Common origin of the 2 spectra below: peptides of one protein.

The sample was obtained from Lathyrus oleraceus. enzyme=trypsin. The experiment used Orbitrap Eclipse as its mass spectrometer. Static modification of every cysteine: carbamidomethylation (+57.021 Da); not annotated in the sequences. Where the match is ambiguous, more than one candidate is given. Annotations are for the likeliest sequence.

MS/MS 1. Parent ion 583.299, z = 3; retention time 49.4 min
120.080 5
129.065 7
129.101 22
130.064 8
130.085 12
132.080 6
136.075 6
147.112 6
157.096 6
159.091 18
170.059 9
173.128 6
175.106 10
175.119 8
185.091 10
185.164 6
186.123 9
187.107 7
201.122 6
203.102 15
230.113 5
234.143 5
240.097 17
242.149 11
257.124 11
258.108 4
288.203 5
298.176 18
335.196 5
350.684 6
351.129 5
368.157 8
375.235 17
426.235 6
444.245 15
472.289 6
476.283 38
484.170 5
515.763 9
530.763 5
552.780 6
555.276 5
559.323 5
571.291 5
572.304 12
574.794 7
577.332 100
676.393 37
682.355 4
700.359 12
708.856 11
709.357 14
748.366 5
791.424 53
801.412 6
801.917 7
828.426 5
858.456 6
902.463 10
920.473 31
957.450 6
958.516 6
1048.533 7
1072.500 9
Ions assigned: 577.332 y(5) | 791.424 y(7) | 476.283 y(4) | 676.393 y(6) | 920.473 y(8) | 298.176 b(3)-18 | 375.235 y(3) | 240.097 internal-QE-18 | 203.102 b(2) | 444.245 b(4) | 572.304 b(5) | 700.359 b(6) | 242.149 internal-LQ | 257.124 internal-QQ | 185.091 b(2)-18 | 175.106 a(2) | 902.463 y(8)-18 | 515.763 y(9)-18(2+) | 1072.500 b(9) | 175.119 y(1) | 1048.533 y(9) | 173.128 internal-VT-28 | 957.450 b(8) | 201.122 internal-VT | 426.235 b(4)-18 | 828.426 b(7) | 230.113 internal-QE-28 | 288.203 y(2) | 559.323 y(5)-18 | 555.276 b(5)-17 | 258.108 internal-QE | 682.355 b(6)-18
Top hit: TTLQQQQEDVTTSLR, very high

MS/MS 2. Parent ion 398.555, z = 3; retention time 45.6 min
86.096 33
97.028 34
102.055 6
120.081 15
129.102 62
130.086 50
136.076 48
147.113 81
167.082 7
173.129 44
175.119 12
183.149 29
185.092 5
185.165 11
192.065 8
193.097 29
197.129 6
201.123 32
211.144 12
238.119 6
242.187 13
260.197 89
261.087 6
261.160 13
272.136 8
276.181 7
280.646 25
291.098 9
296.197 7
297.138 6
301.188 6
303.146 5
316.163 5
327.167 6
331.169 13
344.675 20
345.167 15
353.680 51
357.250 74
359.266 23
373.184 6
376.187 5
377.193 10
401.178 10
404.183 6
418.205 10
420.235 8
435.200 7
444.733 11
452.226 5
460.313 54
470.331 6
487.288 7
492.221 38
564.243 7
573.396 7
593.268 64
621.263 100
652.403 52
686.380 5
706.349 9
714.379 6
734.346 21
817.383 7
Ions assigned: 621.263 b(5) | 260.197 y(2) | 147.113 y(1) | 593.268 a(5) | 129.102 y(1)-18 | 460.313 y(4) | 130.086 y(1)-17 | 136.076 immonium Y | 173.129 internal-TV-28 | 492.221 b(4) | 86.096 immonium L/I | 201.123 internal-TV | 193.097 a(2) | 359.266 y(3) | 734.346 b(6) | 242.187 y(2)-18 | 377.193 b(3) | 401.178 internal-RDE | 418.205 b(7)(2+) | 706.349 a(6) | 272.136 internal-RD | 564.243 internal-YRDE | 573.396 y(5) | 817.383 b(7)-18 | 435.200 internal-YRD | 487.288 y(8)(2+) | 102.055 immonium E
Top hit: GYRDELTVLK, very high

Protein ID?
Uncharacterized protein (KIW84_014266, A0A9D5BMI9, Pisum sativum).

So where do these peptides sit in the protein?
GYRDELTVLK (94-103), TTLQQQQEDVTTSLR (122-136).

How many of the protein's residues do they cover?
Coverage: 25 of 179 residues, 14%.